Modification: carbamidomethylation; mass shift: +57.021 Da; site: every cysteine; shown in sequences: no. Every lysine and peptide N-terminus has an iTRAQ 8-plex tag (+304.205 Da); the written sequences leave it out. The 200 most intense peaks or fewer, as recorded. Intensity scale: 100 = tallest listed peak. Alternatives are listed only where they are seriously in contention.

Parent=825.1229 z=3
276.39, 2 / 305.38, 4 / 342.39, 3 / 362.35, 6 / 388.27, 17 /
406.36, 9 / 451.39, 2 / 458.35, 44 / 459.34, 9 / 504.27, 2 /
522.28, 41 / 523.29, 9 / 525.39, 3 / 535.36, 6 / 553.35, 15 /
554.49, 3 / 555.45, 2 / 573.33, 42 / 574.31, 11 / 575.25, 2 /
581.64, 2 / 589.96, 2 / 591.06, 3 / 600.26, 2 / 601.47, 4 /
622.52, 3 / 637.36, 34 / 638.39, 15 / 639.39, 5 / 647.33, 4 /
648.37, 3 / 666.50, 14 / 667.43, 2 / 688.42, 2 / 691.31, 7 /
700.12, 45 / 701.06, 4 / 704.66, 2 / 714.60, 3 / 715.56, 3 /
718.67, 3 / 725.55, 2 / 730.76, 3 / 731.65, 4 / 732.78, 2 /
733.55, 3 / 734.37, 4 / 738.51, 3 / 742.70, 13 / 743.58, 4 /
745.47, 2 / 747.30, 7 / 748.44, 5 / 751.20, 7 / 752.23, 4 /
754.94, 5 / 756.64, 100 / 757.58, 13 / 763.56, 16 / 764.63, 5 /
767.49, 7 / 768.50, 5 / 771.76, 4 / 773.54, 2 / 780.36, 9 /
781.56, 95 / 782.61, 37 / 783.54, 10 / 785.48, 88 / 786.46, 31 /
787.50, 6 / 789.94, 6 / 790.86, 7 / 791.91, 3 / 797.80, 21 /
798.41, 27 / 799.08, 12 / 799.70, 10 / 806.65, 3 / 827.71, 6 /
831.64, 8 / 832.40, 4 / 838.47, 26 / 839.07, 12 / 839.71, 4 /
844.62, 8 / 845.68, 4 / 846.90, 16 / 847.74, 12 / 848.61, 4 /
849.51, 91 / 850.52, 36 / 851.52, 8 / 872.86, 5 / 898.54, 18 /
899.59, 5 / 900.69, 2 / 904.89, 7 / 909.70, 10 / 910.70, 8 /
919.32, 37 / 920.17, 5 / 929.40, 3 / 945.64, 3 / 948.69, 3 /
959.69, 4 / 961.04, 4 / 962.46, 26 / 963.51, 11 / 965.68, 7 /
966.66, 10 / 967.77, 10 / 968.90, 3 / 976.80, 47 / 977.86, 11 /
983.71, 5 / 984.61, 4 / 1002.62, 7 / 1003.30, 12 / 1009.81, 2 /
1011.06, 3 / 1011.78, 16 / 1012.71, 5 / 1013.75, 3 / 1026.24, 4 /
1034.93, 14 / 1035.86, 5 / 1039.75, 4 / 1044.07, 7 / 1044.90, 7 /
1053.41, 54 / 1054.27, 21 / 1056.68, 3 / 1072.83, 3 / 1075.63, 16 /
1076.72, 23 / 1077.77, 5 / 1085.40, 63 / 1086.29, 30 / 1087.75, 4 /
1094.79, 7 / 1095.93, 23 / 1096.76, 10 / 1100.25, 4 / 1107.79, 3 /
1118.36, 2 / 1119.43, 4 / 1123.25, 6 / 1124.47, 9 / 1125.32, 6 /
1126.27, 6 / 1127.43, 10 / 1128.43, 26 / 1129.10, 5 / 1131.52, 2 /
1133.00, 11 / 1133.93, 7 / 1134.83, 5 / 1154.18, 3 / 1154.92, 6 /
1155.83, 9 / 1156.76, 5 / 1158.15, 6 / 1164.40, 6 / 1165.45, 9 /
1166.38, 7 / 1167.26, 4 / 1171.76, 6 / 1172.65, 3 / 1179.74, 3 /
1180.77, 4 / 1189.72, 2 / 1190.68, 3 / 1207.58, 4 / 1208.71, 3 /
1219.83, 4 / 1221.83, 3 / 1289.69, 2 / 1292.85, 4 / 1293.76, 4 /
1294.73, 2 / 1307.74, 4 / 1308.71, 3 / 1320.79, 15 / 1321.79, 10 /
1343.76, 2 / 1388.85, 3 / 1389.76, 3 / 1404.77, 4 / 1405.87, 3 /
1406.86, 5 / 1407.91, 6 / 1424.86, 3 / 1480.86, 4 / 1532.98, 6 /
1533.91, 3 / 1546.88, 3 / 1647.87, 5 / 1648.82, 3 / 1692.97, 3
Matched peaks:
522.28,y4
637.36,y5
849.51,y7
962.46,y8
1075.63,y9
1692.97,y12
846.90,y12²⁺
1034.93,y15²⁺
406.36,b1
553.35,b2
666.50,b3
781.56,b4
909.70,b5
966.66,b6
700.12,b7²⁺
756.64,b8²⁺
919.32,b11²⁺
976.80,b12²⁺
763.56,b4-H2O
967.77,b12-H2O²⁺
523.29,y4 M+1
554.49,b2 M+1
667.43,b3 M+1
764.63,b4-H2O M+1
782.61,b4 M+1
850.52,y7 M+1
910.70,b5 M+1
963.51,y8 M+1
Best hit: TFIDQGKLIPDDVM[+15.9949]TR
Estimated probability: 99%
Other contenders: none in contention
PTMs: oxidation on M14 | Elemental formula: C95[13C]14H181N27[15N]2O33S | Matched intensity: 36% | Bonds covered: 11 of 15 | Neutral mass: 2472.347 Da

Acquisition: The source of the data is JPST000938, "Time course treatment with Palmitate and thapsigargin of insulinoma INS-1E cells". The sample was prepared from Rattus rattus. Recorded for this sample: material: INS-1E insulinoma cells; strain: INS-1E. Digestion was done with trypsin. Data were collected with CID fragmentation on LTQ Orbitrap Velos. The fragment scans are low resolution (about ±0.5 m/z).